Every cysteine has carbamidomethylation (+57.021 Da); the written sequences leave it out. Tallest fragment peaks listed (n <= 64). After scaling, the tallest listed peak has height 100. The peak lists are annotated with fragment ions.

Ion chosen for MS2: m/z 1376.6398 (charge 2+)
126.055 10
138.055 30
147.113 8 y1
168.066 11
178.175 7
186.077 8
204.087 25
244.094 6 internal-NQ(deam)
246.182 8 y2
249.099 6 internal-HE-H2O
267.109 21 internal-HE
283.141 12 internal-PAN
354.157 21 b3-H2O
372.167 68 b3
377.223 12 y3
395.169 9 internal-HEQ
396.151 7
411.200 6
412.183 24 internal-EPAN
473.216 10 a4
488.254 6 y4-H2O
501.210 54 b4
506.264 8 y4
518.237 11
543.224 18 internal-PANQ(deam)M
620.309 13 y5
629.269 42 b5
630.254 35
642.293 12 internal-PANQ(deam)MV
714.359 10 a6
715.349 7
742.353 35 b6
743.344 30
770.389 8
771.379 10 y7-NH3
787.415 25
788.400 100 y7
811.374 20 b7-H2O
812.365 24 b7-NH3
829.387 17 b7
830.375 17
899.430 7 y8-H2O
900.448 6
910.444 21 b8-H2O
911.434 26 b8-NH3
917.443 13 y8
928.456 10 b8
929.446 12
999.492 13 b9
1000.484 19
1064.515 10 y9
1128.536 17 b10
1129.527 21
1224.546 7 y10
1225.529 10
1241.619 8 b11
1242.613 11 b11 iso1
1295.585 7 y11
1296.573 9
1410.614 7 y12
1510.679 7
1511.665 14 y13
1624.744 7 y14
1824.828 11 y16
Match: AYHEQLSVAEITN(deam)ACFEPANQ(deam)MVK - 95%
Chemical formula: C119H182N30O41S2
Monoisotopic mass: 2751.2520 Da
Bond coverage: 20 of 23
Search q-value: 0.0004
Precursor neutral mass: 2751.265 Da
Residues the ladder does not order: A1-H3, P18-A19

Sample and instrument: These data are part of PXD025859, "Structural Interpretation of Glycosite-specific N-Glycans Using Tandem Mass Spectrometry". The sample: organism: Mus musculus; material: brain; treatment: sialidase. Proteolysis: trypsin. Instrument: Orbitrap Fusion Lumos; fragmentation: HCD.